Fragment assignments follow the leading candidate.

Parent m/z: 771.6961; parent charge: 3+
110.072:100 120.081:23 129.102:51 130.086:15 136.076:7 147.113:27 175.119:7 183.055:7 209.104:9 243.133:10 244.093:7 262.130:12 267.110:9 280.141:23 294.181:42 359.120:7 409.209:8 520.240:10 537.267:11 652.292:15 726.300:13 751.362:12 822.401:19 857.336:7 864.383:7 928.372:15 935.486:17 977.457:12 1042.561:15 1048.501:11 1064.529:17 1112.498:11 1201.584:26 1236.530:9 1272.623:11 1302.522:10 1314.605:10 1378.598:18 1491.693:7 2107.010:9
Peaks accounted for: 147.11 [y1 +K] | 294.18 [y2 +F] | 409.21 [y3 +D] | 537.27 [y4 +Q] | 652.29 [y5 +D] | 751.36 [y6 +V] | 822.40 [y7 +A] | 935.49 [y8 +I] | 1064.53 [y9 +E] | 1201.58 [y10 +H] | 1272.62 [y11 +A] | 280.14 [b3 +AAH] | 726.30 [b7] | 857.34 [b8 +M] | 928.37 [b9 +A] | 1112.50 [b11 +LA] | 1378.60 [b13 +HE] | 1491.69 [b14 +I] | 129.10 [y1-H2O] | 130.09 [y1-NH3] | 520.24 [y4-NH3] | 2107.01 [y19-CH4SO] | 262.13 [b3-H2O] | 864.38 [b9-CH4SO] | 977.46 [b10-CH4SO] | 1048.50 [b11-CH4SO] | 1314.61 [b13-CH4SO] | 209.10 [AH internal] | 243.13 [EI internal] | 244.09 [DQ internal] | 267.11 [HE internal] | 359.12 [DQD internal] | 110.07 [Imm-H] | 120.08 [Imm-F]
Sequence: AAHGM[Oxidation]QNMALAHEIAVDQDFK, fairly high, 95%
Mods: oxidation on M5
Intensity explained: 92%
Cleavages seen: 15 of 20
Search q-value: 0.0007
From protein: SFRICE_001244 (LOC118271247, A0A2H1V8B2)
Position in protein: 67-87
Organism: Spodoptera frugiperda
Order not fixed by the main ion series: A1-H3, G4-N7

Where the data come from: Organisms in this study: Spodoptera frugiperda and Trichoplusia ni. The sample: strain: Sf21; material: cells; extract: tryptic peptides, high pH reversed-phase prefractionated; method: MaxQuant Andromeda peak list, HCD FTMS. Digestion of the proteins employed trypsin. Multiply charged fragments may be listed at their singly charged m/z, since the data were charge-deconvoluted.